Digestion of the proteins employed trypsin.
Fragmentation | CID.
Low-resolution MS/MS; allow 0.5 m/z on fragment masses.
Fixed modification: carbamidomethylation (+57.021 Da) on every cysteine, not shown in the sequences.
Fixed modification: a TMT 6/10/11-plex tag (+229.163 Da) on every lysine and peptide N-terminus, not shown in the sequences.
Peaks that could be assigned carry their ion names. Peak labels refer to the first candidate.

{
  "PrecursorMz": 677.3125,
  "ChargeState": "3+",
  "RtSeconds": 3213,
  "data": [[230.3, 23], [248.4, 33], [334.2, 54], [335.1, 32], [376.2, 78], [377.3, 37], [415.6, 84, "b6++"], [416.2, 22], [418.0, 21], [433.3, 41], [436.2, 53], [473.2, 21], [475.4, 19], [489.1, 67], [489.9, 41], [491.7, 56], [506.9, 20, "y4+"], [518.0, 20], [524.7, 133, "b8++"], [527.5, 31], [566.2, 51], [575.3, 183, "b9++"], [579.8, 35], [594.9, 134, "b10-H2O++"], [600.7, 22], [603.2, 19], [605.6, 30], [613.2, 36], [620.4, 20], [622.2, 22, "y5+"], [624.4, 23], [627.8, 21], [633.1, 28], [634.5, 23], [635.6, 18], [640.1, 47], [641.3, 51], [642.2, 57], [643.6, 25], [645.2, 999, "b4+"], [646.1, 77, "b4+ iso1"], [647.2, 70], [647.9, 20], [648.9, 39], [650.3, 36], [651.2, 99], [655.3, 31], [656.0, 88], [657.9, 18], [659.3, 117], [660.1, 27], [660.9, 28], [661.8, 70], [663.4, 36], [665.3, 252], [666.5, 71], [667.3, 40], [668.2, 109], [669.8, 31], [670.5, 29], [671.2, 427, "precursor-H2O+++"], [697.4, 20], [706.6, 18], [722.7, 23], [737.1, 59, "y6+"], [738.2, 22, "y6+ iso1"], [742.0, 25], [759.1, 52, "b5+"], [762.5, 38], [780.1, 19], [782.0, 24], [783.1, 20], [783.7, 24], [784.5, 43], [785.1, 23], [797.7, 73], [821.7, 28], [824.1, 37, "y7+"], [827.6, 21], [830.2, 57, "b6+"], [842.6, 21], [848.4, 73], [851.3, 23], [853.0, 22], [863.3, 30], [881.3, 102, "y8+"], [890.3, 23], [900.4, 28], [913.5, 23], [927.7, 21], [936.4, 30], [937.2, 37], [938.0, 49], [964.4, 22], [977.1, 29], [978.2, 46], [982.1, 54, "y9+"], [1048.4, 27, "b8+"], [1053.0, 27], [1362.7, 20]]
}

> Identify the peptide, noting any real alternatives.
FPNGNAFATGSDDATCR (very strong)

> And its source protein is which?
Guanine nucleotide-binding protein G(I)/G(S)/G(T) subunit beta-1 (Gnb1, P62874), residues 235 to 251.